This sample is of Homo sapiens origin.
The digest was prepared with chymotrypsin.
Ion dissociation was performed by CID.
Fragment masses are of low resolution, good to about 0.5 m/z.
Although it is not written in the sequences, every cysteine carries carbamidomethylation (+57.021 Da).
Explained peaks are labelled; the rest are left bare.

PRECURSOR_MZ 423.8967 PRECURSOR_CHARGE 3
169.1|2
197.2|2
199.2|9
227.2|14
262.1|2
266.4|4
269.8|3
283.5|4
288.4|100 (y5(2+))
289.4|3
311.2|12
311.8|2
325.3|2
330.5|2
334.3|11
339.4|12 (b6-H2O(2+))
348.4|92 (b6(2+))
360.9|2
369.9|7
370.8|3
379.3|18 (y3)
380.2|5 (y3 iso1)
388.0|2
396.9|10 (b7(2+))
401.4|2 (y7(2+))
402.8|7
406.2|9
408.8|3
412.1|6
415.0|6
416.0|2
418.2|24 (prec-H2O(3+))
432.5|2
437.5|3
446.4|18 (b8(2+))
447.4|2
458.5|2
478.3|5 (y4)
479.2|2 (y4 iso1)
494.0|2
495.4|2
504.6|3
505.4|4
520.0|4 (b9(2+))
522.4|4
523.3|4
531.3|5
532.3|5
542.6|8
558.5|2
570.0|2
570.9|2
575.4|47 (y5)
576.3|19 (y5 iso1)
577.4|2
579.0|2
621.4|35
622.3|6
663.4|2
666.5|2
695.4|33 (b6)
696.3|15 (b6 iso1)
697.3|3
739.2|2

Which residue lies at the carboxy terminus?
Arginine [R].

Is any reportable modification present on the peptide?
No reportable modification.

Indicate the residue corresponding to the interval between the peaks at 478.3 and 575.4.
The observed gap, 97.1, agrees with the residue mass of proline (P), 97.1.

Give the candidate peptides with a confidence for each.
GPKWPEPVFGR - 0.99